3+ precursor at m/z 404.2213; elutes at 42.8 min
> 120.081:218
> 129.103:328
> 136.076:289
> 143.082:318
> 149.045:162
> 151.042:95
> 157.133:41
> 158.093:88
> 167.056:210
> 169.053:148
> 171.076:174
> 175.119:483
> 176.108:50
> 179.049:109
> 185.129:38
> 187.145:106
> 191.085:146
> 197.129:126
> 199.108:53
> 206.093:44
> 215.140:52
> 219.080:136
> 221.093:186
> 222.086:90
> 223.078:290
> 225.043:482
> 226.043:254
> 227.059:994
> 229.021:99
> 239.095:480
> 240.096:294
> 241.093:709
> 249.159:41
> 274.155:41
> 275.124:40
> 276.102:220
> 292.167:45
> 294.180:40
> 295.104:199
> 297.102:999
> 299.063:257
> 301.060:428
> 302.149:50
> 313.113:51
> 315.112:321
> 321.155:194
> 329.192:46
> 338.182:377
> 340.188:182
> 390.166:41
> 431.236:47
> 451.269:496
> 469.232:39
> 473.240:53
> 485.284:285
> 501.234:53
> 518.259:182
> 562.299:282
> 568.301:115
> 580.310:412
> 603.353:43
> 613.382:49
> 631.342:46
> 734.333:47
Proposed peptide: KYPELEIYR
P(correct): 99%
Runners-up: none found
Modified residues: none
Calculated mass: 1209.6394 Da
Precursor error: +2.2 ppm
Intensity explained: 25%
Bonds covered: 6 of 8
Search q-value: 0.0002
From protein: Glutathione reductase (gor, Q57DB7)
Protein positions: 364-372
Organism: Brucella abortus
Stretches of unproven order: K1-Y2, P3-E4
Ion assignments: immonium Y at 136.076, y1-NH3 at 158.093, y1 at 175.119, b2-H2O at 274.155, b2 at 292.167, y2-NH3 at 321.155, y2 at 338.182, int(PEL) at 340.188, int(YPE) at 390.166, y3 at 451.269, int(PELE) at 469.232, b4-NH3 at 501.234, b4 at 518.259, y4-H2O at 562.299, y4 at 580.310, a5 at 603.353, b5 at 631.342

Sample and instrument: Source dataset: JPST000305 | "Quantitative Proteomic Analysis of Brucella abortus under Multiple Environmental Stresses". Species of origin: Brucella abortus. Conditions of this sample: strain: 104-M; material: cells. Digestion of the proteins employed trypsin. Mass spectrometer used: Q Exactive.